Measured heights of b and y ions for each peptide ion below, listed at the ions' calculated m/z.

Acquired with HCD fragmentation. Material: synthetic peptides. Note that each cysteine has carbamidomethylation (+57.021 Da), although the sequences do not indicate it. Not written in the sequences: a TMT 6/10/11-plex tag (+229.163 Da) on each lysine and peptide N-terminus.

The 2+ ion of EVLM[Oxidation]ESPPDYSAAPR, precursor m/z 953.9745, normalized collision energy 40
(175.119, 160) = y1
(272.172, 200) = y2
(343.209, 80) = y3
(359.213, 1000) = b1
(414.246, 100) = y4
(458.281, 610) = b2
(571.365, 380) = b3
(664.341, 860) = y6
(718.401, 40) = b4
(779.368, 40) = y7
(847.443, 40) = b5
(876.421, 70) = y8
(934.475, 50) = b6
(973.474, 270) = y9
(1060.506, 170) = y10
(1189.548, 60) = y11

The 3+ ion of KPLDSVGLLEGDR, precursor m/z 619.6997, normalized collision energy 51
(175.119, 1000) = y1
(290.146, 50) = y2
(294.218, 180) = b1^2+
(342.744, 50) = b2^2+
(347.167, 390) = y3
(399.286, 70) = b3^2+
(456.800, 870) = b4^2+
(476.210, 90) = y4
(500.316, 300) = b5^2+
(549.850, 90) = b6^2+
(578.361, 160) = b7^2+
(587.428, 230) = b1
(589.294, 80) = y5
(702.378, 30) = y6
(759.400, 110) = y7
(858.468, 30) = y8
(912.592, 70) = b4
(945.500, 190) = y9
(999.624, 30) = b5
(1060.527, 30) = y10
(1155.714, 20) = b7
(1173.611, 10) = y11
(1270.664, 40) = y12

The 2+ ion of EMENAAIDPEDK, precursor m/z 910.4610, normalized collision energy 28
(359.213, 80) = b1
(376.276, 280) = y1
(490.253, 40) = b2
(491.303, 60) = y2
(619.296, 90) = b3
(717.398, 1000) = y4
(733.339, 70) = b4
(804.376, 100) = b5
(832.425, 110) = y5
(875.413, 140) = b6
(945.509, 50) = y6
(988.497, 100) = b7
(1016.546, 50) = y7
(1087.583, 30) = y8
(1103.524, 600) = b8
(1201.626, 30) = y9
(1329.619, 10) = b10
(1330.669, 20) = y10
(1444.646, 50) = b11

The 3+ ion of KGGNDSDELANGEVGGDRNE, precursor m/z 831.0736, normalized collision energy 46
(262.103, 30) = y2
(294.218, 20) = b1^2+
(322.728, 20) = b2^2+
(351.239, 20) = b3^2+
(408.261, 50) = b4^2+
(418.204, 240) = y3
(465.774, 480) = b5^2+
(509.290, 70) = b6^2+
(533.231, 10) = y4
(566.804, 1000) = b7^2+
(587.428, 70) = b1
(590.253, 20) = y5
(631.325, 310) = b8^2+
(647.274, 130) = y6
(687.867, 50) = b9^2+
(723.385, 20) = b10^2+
(746.343, 120) = y7
(815.514, 20) = b4
(875.385, 20) = y8
(930.541, 50) = b5
(932.407, 80) = y9
(1046.450, 40) = y10
(1115.559, 10) = b18^2+
(1117.487, 50) = y11
(1132.600, 80) = b7
(1230.571, 30) = y12
(1261.642, 20) = b8
(1359.614, 10) = y13

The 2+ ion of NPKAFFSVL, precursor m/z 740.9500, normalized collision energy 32
(231.170, 40) = y2
(344.213, 410) = b1
(435.284, 130) = b4^2+
(508.818, 360) = b5^2+
(569.347, 30) = y8^2+
(582.352, 460) = b6^2+
(625.869, 1000) = b7^2+
(675.403, 770) = b8^2+
(798.524, 20) = b3
(869.561, 20) = b4
(1016.629, 20) = b5
(1137.687, 170) = y8
(1163.698, 20) = b6

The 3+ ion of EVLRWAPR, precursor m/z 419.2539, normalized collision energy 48
(175.119, 490) = y1
(272.172, 260) = y2
(343.209, 220) = y3
(359.213, 1000) = b1
(364.237, 330) = b4^2+
(399.740, 20) = y6^2+
(449.275, 40) = y7^2+
(458.281, 440) = b2
(529.288, 210) = y4
(571.365, 120) = b3

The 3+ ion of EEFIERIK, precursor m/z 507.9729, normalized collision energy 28
(245.184, 40) = y2^2+
(323.234, 1000) = y3^2+
(359.213, 100) = b1
(376.276, 430) = y1
(387.755, 20) = y4^2+
(444.297, 40) = y5^2+
(488.255, 260) = b2
(489.360, 340) = y2
(517.279, 540) = b6^2+
(573.821, 100) = b7^2+
(582.353, 140) = y7^2+
(635.324, 290) = b3
(748.408, 180) = b4
(877.450, 150) = b5

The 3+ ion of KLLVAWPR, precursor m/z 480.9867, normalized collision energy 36
(175.119, 260) = y1
(272.172, 170) = y2
(294.218, 310) = b1^2+
(350.760, 360) = b2^2+
(407.302, 600) = b3^2+
(456.836, 580) = b4^2+
(458.251, 80) = y3
(492.355, 1000) = b5^2+
(529.288, 200) = y4
(585.394, 160) = b6^2+
(587.428, 50) = b1
(628.357, 280) = y5
(633.921, 40) = b7^2+
(700.512, 30) = b2
(741.441, 170) = y6
(813.596, 50) = b3
(854.525, 180) = y7
(912.665, 60) = b4
(983.702, 120) = b5

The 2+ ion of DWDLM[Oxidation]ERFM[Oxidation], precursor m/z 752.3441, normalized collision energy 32
(166.053, 71) = y1
(313.122, 91) = y2
(345.197, 323) = b1
(469.223, 71) = y3
(531.276, 81) = b2
(580.249, 30) = y8^2+
(596.287, 192) = b7^2+
(598.265, 30) = y4
(646.303, 1000) = b3
(669.821, 51) = b8^2+
(759.387, 263) = b4
(858.385, 141) = y6
(906.423, 91) = b5
(973.412, 20) = y7
(1035.465, 71) = b6
(1159.491, 51) = y8